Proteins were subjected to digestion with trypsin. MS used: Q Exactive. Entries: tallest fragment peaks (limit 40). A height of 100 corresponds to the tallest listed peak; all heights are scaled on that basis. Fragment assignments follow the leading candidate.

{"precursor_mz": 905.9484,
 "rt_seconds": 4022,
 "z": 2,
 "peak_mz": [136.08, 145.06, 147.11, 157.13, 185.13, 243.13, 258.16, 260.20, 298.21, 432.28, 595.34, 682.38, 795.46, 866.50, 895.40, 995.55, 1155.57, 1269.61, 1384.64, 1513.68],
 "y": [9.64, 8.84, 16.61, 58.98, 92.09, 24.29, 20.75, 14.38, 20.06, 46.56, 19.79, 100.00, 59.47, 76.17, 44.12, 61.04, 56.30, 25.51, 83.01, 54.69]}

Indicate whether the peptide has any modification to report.
Yes, it is modified: carbamidomethylation on C7.

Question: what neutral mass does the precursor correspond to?
From (m/z − 1.00728) × 2 we get 1809.882 Da.

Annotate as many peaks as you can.
682.38 is y6, 185.13 is b2, 1384.64 is y12, 866.50 is y8, 995.55 is y9, 795.46 is y7, 157.13 is a2, 1155.57 is y10, 1513.68 is y13, 432.28 is y4, 1269.61 is y11, 243.13 is internal-IE, 298.21 is b3, 595.34 is y5, 147.11 is y1, 260.20 is y2, 136.08 is imm. Y

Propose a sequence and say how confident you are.
ALIEDNC(+57.02)EALSYTAIK
ID confidence: 99%

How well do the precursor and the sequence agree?
Computed m/z 905.9482, giving +0.2 ppm error.

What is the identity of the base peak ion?
m/z 682.38 is identified as y6, representing the last 6 residues (SYTAIK), charge 1+.

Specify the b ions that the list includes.
b2 and b3.